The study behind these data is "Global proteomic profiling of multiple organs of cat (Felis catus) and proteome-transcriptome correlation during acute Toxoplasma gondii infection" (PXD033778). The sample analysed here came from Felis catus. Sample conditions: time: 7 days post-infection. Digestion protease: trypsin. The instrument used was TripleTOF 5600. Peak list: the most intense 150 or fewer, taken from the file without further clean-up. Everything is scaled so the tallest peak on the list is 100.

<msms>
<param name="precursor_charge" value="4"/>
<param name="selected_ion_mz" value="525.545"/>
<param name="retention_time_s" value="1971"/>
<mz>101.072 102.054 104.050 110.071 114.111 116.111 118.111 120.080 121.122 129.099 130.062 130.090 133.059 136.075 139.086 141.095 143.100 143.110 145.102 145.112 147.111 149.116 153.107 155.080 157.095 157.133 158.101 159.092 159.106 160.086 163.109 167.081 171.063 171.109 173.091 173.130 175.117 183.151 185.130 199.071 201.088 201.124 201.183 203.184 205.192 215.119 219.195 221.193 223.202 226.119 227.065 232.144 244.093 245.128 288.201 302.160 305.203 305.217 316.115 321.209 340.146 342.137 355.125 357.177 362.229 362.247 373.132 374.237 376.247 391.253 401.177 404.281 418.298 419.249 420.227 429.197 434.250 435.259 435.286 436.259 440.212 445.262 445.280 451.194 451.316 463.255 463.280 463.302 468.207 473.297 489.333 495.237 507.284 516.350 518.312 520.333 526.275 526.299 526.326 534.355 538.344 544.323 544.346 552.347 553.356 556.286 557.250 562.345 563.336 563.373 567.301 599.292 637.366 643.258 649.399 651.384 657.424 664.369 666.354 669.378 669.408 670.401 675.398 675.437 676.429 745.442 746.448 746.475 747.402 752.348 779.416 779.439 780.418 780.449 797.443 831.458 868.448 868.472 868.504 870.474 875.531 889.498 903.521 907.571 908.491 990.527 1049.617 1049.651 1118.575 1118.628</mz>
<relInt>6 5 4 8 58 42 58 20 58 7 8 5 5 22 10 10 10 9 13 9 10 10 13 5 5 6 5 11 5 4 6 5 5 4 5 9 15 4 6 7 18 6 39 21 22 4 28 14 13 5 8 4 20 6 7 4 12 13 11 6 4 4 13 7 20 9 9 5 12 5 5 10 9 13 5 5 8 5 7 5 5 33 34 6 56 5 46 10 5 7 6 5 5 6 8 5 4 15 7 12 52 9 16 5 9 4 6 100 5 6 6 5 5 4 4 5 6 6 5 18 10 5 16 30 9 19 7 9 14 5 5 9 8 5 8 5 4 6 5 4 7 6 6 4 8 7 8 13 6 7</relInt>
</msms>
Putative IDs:
- (+304.21)-GTVLAEDQLAQMSK(+304.21): 0.99
PTMs: an iTRAQ 8-plex tag on the N-terminus and an iTRAQ 8-plex tag on K14
Calculated monoisotopic mass: 2098.1554 Da
Backbone bonds with an ion: 13 of 13
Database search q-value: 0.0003
Protein match: Vacuolar-sorting protein SNF8 (SNF8, A0ABI7ZM24)
Residues: 25-38
Species: Felis catus
Observed mass: 2098.151 Da
Order taken from the database: none
Assigned peaks:
mz,ion
102.054,E immonium
104.050,M immonium
114.111,reporter
116.111,reporter
118.111,reporter
121.122,reporter
362.229,b1
373.132,int(EDQ)
429.197,int(LAED)
435.286,a2
445.280,b2-H2O
451.316,y1
463.280,b2
520.333,y2-H2O
534.355,a3
538.344,y2
544.346,b3-H2O
562.345,b3
651.384,y3-H2O
657.424,b4-H2O
669.378,y3
675.437,b4
746.475,b5
779.439,y4-H2O
780.418,y4-NH3
780.449,y4-H2O iso1
797.443,y4
868.472,y5
875.531,b6
990.527,b7
1118.575,b8